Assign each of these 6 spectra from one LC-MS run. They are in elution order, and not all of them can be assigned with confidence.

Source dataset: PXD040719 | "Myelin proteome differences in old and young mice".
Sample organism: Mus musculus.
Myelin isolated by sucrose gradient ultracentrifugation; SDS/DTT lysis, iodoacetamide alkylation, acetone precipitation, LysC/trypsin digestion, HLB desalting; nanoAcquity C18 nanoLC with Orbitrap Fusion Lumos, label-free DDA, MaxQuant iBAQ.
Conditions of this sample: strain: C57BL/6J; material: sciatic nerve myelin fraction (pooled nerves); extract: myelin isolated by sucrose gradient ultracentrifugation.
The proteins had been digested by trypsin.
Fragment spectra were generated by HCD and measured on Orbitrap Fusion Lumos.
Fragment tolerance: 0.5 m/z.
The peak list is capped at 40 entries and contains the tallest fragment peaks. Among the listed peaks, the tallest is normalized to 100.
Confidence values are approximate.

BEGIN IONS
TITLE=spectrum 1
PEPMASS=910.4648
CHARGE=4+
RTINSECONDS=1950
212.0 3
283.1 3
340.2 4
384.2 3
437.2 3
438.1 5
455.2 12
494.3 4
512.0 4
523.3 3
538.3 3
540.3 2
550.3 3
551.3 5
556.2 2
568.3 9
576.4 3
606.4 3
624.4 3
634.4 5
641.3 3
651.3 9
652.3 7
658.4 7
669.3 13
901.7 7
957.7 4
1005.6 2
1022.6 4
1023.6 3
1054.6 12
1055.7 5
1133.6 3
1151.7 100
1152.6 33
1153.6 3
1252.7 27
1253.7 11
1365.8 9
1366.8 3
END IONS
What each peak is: 641.3 [y5]; 1022.6 [y9]; 512.0 [y9^2]; 1151.7 [y33^3]; 606.4 [b6]; 550.3 [b11^2]; 624.4 [y5-17]; 1023.6 [y9 13C]
Ranked matches:
1. SPKPPVPPALDPSSNGSQQPATVTFDPANVHVETR picked at isotope +1 0.55
2. other 0.45

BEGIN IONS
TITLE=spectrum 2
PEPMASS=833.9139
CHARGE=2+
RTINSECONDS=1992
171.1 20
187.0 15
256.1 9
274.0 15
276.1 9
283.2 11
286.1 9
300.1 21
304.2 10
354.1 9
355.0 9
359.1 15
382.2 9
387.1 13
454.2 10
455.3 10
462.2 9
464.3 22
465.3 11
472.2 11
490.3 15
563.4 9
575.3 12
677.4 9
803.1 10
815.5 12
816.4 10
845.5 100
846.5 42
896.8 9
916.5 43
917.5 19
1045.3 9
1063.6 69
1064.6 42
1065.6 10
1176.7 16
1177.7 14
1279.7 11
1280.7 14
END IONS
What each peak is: 276.1 [y2 +EK]; 464.3 [y4 +TS]; 563.4 [y5 +V]; 677.4 [y6 +N]; 845.5 [y8 +PA]; 916.5 [y9 +A]; 1063.6 [y10 +F]; 1176.7 [y11 +I]; 1279.7 [y12 +C]; 171.1 [b2 +LG]; 300.1 [b3 +E]; 387.1 [b4 +S]; 490.3 [b5 +C]; 283.2 [b3-17]; 472.2 [b5-18]; 359.1 [a4]; 462.2 [a5]; 575.3 [a6]; 846.5 [y8 13C]; 917.5 [y9 13C]; 1064.6 [y10 13C]; 1177.7 [y11 13C]
Ranked matches:
1. LGESCIFAPANVTSEK picked at isotope +1 0.99
Calculated monoisotopic mass: 1664.8080 Da
Backbone bonds with an ion: 11 of 15
Source protein: 3-hydroxyacyl-CoA dehydrogenase type-2 (Hsd17b10, O08756)

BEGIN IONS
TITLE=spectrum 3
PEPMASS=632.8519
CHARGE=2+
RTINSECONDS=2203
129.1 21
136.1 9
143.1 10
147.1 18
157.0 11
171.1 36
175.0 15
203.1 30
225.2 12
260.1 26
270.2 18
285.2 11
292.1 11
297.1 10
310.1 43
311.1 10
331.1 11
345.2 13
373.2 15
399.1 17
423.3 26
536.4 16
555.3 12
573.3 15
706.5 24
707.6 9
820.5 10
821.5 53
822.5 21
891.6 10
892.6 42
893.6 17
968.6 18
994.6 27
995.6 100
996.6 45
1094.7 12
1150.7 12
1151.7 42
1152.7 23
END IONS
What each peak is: 147.1 [y1 +K]; 310.1 [y2 +Y]; 423.3 [y3 +I]; 536.4 [y4 +L]; 706.5 [y6 +GL]; 821.5 [y7 +N(deam)]; 892.6 [y8 +A]; 995.6 [y9 +C]; 1094.7 [y10 +V]; 1151.7 [y11 +G]; 171.1 [b2 +LG]; 270.2 [b3 +V]; 373.2 [b4 +C]; 129.1 [y1-18]; 143.1 [a2]; 345.2 [a4]; 136.1 [Y immonium]; 707.6 [y6 13C]; 822.5 [y7 13C]; 893.6 [y8 13C]; 996.6 [y9 13C]; 1152.7 [y11 13C]
Ranked matches:
1. LGVCAN(deam)GLLIYK 0.98
Calculated monoisotopic mass: 1263.6897 Da
Backbone bonds with an ion: 10 of 11
Source protein: Band 4.1-like protein 2 (Epb41l2, O70318)

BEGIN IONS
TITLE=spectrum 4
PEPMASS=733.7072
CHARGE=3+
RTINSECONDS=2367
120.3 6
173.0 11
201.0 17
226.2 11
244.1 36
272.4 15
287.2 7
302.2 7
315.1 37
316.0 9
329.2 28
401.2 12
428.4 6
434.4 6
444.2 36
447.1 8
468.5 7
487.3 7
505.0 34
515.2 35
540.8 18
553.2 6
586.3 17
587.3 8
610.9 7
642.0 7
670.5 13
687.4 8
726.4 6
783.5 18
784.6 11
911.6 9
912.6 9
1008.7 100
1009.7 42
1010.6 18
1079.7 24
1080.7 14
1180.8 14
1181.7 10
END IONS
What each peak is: 272.4 [y2 +PR]; 329.2 [y3 +G]; 428.4 [y4 +V]; 670.5 [y6 +EL]; 783.5 [y7 +I]; 911.6 [y8 +Q]; 1008.7 [y9 +P]; 505.0 [y9^2]; 1079.7 [y10 +A]; 540.8 [y10^2]; 1180.8 [y11 +T]; 244.1 [b2 +(carb)-AE]; 315.1 [b3 +A]; 444.2 [b4 +E]; 515.2 [b5 +A]; 586.3 [b6 +A]; 687.4 [b7 +T]; 226.2 [b2-18]; 726.4 [b8-18]; 287.2 [a3]; 487.3 [a5]; 120.3 [F immonium]; 587.3 [b6 13C]; 784.6 [y7 13C]; 1009.7 [y9 13C]; 1080.7 [y10 13C]; 1181.7 [y11 13C]
Ranked matches:
1. (carb)-AEAEAATGAGFTAPQIELVGPR 0.45
2. (carb)-AEAEAATGAGFTAPQLELVGPR 0.45
Mass alone cannot separate the I and L versions.

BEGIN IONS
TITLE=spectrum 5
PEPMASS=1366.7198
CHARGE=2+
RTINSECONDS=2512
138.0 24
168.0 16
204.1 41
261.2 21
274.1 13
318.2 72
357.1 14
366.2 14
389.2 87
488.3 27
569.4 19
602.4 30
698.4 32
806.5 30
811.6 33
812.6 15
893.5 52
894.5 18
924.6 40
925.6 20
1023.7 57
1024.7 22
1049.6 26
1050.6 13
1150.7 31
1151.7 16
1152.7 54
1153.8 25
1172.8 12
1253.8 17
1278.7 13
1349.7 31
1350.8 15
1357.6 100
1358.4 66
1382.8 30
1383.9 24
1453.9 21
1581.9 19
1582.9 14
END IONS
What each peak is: 204.1 [y2 +GK]; 261.2 [y3 +G]; 318.2 [y4 +G]; 389.2 [y5 +A]; 488.3 [y6 +V]; 602.4 [y7 +N]; 806.5 [y9 +GF]; 893.5 [y10 +S]; 1049.6 [y12 +GV]; 1150.7 [y13 +T]; 1278.7 [y14 +Q]; 1349.7 [y15 +A]; 357.1 [b3 +RAE]; 569.4 [b5 +LV]; 698.4 [b6 +E]; 811.6 [b7 +I]; 924.6 [b8 +I]; 1023.7 [b9 +V]; 1152.7 [b10 +E]; 1253.8 [b11 +T]; 1382.8 [b12 +E]; 1453.9 [b13 +A]; 1581.9 [b14 +Q]; 1357.6 [precursor-18^2]; 812.6 [b7 13C]; 894.5 [y10 13C]; 925.6 [b8 13C]; 1024.7 [b9 13C]; 1050.6 [y12 13C]; 1151.7 [y13 13C]; 1153.8 [b10 13C]; 1350.8 [y15 13C]; 1383.9 [b12 13C]; 1582.9 [b14 13C]
Ranked matches:
1. RAELVEIIVETEAQTGVSGFNVAGGGK picked at isotope +1 0.99
Calculated monoisotopic mass: 2730.4188 Da
Backbone bonds with an ion: 20 of 26
Source protein: Periaxin (Prx, O55103)

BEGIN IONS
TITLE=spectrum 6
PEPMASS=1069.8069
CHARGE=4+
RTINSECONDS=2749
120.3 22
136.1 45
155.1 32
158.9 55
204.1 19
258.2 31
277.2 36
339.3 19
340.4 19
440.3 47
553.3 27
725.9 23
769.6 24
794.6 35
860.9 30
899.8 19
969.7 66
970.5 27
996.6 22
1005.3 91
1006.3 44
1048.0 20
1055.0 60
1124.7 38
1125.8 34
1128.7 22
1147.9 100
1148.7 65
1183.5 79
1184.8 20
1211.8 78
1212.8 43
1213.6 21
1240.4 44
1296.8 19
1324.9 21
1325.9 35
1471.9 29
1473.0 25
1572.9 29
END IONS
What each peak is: 1124.7 [y9]; 1211.8 [y10 +S]; 1324.9 [y11 +I]; 1471.9 [y12 +F]; 1572.9 [y13 +T]; 860.9 [y14^2 +F]; 969.7 [y16^2 +FA]; 1005.3 [y17^2 +A]; 1055.0 [y18^2 +V]; 1147.9 [y19^2 +W]; 1183.5 [y20^2 +A]; 277.2 [b2 +LY]; 440.3 [b3 +Y]; 553.3 [b4 +L]; 725.9 [b12^2]; 769.6 [b13^2 +S]; 120.3 [F immonium]; 136.1 [Y immonium]; 158.9 [W immonium]; 1125.8 [y9 13C]; 1212.8 [y10 13C]; 1473.0 [y12 13C]
Ranked matches:
1. LYYLLQEGSYGYSFILAWVAFAFTFISGLMYMILRK picked at isotope +1 0.85
2. other 0.15
Calculated monoisotopic mass: 4274.2029 Da
Backbone bonds with an ion: 16 of 35